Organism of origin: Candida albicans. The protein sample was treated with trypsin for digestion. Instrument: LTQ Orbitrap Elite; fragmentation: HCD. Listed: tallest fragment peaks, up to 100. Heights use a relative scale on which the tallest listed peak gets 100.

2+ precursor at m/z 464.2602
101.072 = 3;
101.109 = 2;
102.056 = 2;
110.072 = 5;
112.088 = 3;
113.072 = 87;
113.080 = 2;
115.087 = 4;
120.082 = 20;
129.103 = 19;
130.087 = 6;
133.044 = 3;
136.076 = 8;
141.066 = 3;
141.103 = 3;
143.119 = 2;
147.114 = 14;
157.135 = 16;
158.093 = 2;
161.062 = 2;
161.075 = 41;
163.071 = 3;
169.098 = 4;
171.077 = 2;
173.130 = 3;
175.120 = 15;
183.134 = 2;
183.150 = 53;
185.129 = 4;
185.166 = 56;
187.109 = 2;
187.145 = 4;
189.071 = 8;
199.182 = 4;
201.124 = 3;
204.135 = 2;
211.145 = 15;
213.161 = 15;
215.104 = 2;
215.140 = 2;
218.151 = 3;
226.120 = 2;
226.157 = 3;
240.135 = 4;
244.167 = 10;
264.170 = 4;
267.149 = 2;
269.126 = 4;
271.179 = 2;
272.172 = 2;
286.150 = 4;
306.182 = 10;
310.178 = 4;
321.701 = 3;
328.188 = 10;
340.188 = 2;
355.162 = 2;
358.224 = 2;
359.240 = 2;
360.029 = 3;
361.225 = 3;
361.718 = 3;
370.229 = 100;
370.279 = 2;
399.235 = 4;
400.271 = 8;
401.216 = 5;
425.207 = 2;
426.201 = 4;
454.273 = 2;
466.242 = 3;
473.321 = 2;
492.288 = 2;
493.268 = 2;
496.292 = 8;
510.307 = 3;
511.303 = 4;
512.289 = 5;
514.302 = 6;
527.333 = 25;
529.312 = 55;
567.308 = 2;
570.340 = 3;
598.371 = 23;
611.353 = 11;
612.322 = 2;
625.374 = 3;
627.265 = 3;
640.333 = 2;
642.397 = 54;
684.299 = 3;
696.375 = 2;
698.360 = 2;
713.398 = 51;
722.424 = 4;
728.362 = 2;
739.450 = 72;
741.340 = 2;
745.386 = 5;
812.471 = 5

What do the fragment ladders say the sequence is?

A neutral mass of 926.506 Da follows from the precursor at m/z 464.2602 with charge 2+.

y ladder from the C-terminus, baseline water + proton = 19.018:
y1 147.114: +128.096 = K
y2 244.167: +97.053 = P
y3 400.271: +156.104 = R
y4 529.312: +129.041 = E
y5 642.397: +113.085 = L/I
y6 739.450: +97.053 = P
From the last y ion to the whole peptide (MH+): 188.06 = a gap that could be G + M, or S + T

Combined: [gap 188.06]PLERPK. These steps give only the mass of each gap. L = Leu or Ile.

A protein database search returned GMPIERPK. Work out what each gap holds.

GM accounts for the 188.06 gap (calc. 188.062).
Peptide mass: 926.501 Da (calculated).

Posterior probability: 99%
Peak assignments: 370.23 -> y6++, 739.45 -> y6, 529.31 -> y4, 642.40 -> y5, 161.08 -> a2, 129.10 -> y1-H2O, 147.11 -> y1, 244.17 -> y2, 496.29 -> int PIER, 189.07 -> b2, 400.27 -> y3, 130.09 -> y1-NH3, 512.29 -> y4-NH3, 722.42 -> y6-NH3, 399.24 -> int IER, 511.30 -> y4-H2O, 361.23 -> y6-H2O++, 226.16 -> y2-H2O, 321.70 -> y5++, 361.72 -> y6-NH3++, 625.37 -> y5-NH3, 112.09 -> immonium R-NH3, 102.06 -> immonium E, 340.19 -> int PIE, 101.11 -> immonium K